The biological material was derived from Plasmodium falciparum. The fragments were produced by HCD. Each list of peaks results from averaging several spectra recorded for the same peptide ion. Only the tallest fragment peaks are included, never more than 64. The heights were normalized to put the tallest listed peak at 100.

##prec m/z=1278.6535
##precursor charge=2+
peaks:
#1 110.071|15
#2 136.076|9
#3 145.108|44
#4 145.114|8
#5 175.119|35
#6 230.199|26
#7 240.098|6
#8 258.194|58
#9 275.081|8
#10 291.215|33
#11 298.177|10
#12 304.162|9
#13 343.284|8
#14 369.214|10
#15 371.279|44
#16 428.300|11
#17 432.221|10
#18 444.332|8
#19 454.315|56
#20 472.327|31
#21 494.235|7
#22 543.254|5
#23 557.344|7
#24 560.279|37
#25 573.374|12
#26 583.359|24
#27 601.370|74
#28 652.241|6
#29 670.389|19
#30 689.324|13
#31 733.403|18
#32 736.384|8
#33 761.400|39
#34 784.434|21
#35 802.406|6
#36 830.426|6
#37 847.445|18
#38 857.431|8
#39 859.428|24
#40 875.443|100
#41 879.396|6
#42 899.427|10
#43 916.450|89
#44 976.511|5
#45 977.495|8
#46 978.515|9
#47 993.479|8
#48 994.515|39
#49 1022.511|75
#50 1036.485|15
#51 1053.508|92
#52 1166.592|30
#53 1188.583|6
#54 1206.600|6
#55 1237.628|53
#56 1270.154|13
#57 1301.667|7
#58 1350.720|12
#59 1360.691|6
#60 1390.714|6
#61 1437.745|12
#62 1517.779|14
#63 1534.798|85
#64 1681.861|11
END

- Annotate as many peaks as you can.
  110.071 H immonium | 145.108 intact tag | 175.119 y1 | 230.199 a1 | 258.194 b1 | 275.081 int. C(+57.02)N | 298.177 int. PSI | 304.162 y2 | 343.284 a2 | 369.214 int. PSIA | 371.279 b2 | 432.221 y3 | 444.332 a3 | 454.315 b3-H2O | 472.327 b3 | 543.254 y4-NH3 | 560.279 y4 | 573.374 a4 | 583.359 b4-H2O | 601.370 b4 | 689.324 y5 | 733.403 a5 | 761.400 b5 | 802.406 y6 | 847.445 a6 | 857.431 b6-H2O | 859.428 y7 | 875.443 b6 | 899.427 y8-NH3 | 916.450 y8 | 994.515 a7 | 1022.511 b7 | 1036.485 y9-NH3 | 1053.508 y9 | 1166.592 y10 | 1188.583 b9-H2O | 1206.600 b9 | 1237.628 y11 | 1301.667 b10-H2O | 1350.720 y12 | 1390.714 b11 | 1437.745 y13 | 1517.779 y14-NH3 | 1534.798 y14 | 1681.861 y15

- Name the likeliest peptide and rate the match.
  - (+144.10)-LLTEC(+57.02)NFPSIAIHGGLEQQER (prob. 99%)

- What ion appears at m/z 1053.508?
  m/z 1053.508 represents y9, namely the last 9 residues (HGGLEQQER), charge 1+.

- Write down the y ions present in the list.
  y1, y2, y3, y4, y5, y6, y7, y8, y9, y10, y11, y12, y13, y14 and y15.